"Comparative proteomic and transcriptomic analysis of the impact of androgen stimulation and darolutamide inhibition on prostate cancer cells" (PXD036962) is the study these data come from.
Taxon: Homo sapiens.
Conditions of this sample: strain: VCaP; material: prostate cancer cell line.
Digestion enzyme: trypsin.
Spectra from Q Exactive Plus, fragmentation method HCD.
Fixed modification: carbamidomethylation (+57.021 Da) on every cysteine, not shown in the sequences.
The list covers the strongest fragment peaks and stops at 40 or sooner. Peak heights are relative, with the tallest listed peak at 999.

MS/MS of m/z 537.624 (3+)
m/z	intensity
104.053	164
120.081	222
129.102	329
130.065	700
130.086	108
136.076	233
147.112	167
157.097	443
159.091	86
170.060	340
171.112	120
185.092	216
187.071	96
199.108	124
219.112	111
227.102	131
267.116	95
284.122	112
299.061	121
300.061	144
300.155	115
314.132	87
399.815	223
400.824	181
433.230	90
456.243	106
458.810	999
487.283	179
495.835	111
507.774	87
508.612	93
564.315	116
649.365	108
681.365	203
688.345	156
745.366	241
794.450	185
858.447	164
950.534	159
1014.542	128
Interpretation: SPEGLLGVLGHM[Oxidation]LSGK (confidence 99%)
Elemental formula: C70H119N19O22S
Calculated monoisotopic mass: 1609.8498 Da
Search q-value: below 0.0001
Protein: Mediator of RNA polymerase II transcription subunit 24 (MED24, O75448)
Position in protein: 431-446
Protein's organism: Homo sapiens
Measured neutral mass: 1609.850 Da
Ions assigned: 147.112 y1 +K; 688.345 y6; 745.366 y7 +G; 858.447 y8 +L; 1014.542 y10 +GV; 507.774 y10++; 564.315 y11++ +L; 649.365 y13++ +GL; 508.612 y15+++ +PE; 185.092 b2 +SP; 314.132 b3 +E; 129.102 y1-H2O; 130.086 y1-NH3; 681.365 y7-CH4SO; 794.450 y8-CH4SO; 157.097 a2; 284.122 internal PEG; 300.155 internal EGL; 104.053 immonium M